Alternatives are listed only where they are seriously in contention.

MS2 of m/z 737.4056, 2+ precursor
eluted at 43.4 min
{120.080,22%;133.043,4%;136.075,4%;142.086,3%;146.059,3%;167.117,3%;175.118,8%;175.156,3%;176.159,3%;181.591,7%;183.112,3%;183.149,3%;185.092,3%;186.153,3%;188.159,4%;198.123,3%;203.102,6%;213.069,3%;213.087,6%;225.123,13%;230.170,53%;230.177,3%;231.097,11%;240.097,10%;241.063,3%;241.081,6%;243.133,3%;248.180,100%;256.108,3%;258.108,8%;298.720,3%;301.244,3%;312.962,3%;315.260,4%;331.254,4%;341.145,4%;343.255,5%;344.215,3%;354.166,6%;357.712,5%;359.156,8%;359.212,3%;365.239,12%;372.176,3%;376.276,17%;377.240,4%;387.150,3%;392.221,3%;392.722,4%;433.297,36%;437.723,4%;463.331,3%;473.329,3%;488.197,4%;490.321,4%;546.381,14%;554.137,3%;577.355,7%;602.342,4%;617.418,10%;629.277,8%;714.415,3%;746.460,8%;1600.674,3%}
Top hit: (+42.01)-VTEQEVEAIGK(+229.16) [0.99]
PTMs: acetylation on the N-terminus and a TMT 6/10/11-plex tag on K11; Calculated monoisotopic mass: 1472.7925 Da; Intensity explained: 37%; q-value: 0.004; Neutral mass: 1472.797 Da
Fragment ions: {"b1": 142.086, "b2-H2O": 225.123, "whole tag": 230.170, "b2": 243.133, "internal TEQ-H2O": 341.145, "b3-H2O": 354.166, "internal TEQ": 359.156, "b3": 372.176, "y1": 376.276, "internal EQE": 387.150, "y2": 433.297, "internal TEQE": 488.197, "y3": 546.381, "y4": 617.418, "b5": 629.277, "y5": 746.460}

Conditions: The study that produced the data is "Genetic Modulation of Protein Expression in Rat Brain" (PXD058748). In terms of species, the sample is from Rattus norvegicus. Sample details: material: whole brain. The digesting enzyme was trypsin. MS/MS on Orbitrap Fusion, fragmentation by HCD.